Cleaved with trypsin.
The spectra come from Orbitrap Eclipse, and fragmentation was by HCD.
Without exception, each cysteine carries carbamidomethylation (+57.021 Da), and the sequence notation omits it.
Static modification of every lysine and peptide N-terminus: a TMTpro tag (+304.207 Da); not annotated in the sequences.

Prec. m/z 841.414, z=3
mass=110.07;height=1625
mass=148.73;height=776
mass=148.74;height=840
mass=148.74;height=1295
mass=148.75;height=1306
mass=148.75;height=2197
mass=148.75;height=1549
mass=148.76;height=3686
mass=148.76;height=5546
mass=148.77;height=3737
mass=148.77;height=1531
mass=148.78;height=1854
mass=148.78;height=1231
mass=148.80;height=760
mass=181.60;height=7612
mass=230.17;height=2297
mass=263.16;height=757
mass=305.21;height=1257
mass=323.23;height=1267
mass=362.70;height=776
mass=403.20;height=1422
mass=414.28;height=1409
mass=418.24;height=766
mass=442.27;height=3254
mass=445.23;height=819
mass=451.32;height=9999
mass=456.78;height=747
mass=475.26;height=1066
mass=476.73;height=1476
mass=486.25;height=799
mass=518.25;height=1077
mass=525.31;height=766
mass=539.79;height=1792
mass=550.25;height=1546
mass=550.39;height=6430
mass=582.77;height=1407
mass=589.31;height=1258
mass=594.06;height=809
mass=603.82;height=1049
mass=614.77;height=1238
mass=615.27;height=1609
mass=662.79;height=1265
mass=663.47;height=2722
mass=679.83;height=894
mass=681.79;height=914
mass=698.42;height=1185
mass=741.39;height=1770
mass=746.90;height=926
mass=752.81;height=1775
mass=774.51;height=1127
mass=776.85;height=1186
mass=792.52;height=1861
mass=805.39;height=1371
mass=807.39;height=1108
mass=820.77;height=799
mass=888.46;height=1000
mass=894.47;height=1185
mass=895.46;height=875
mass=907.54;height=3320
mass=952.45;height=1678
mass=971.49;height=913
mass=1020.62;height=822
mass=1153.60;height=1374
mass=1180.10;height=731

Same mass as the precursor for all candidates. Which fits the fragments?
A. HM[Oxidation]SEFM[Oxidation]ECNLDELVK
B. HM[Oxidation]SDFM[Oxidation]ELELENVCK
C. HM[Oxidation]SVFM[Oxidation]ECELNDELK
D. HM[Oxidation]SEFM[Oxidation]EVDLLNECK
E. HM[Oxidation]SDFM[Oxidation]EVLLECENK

A. The number of matched b and y ions is 14 for A, 3 for B, 3 for C, 9 for D and 3 for E.

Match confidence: 0.99
Ion assignments:
- y1, 451.32
- y2, 550.39
- y5, 907.54
- b1, 442.27
- y3, 663.47
- y4, 792.52
- b4-CH4SO, 741.39
- b5, 952.45
- imm(H), 110.07
- b7++ M+1, 615.27
- b6++, 550.25
- b5++, 476.73
- b4++, 403.20
- a1, 414.28
- b4, 805.39
- b2, 589.31
- tag ion, 305.21
- b7++, 614.77
- y4-H2O, 774.51
- b5-CH4SO, 888.46
- y6, 1020.62
- b2-CH4SO, 525.31